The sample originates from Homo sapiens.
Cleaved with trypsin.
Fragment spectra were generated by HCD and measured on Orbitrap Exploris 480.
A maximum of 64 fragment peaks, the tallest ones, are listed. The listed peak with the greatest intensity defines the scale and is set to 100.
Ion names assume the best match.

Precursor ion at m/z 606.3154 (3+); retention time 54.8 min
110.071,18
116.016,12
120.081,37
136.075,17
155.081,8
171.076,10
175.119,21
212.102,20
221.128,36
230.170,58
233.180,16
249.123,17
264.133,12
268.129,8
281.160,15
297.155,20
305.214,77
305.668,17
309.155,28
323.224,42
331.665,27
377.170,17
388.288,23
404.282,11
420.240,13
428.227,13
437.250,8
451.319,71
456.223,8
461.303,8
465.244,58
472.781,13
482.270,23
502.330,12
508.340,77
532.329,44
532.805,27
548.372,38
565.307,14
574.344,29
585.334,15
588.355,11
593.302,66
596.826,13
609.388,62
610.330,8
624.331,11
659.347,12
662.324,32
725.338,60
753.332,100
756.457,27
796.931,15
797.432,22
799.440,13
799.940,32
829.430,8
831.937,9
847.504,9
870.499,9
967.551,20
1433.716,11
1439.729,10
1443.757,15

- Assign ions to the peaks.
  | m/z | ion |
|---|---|
| 451.319 | y1 |
| 508.340 | y2 |
| 609.388 | y3 |
| 756.457 | y4 |
| 870.499 | y5 |
| 967.551 | y6 |
| 532.805 | y7²⁺ |
| 465.244 | b1 |
| 593.302 | b2 |
| 753.332 | b3 |
| 437.250 | a1 |
| 565.307 | a2 |
| 725.338 | a3 |
| 309.155 | internal PPN |
| 456.223 | internal PPNF |
| 120.081 | Imm-F |
| 305.214 | tag ion |

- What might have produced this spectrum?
  * (+304.21)-C(+57.02)QC(+57.02)PPNFTGK(+304.21): very high, 99%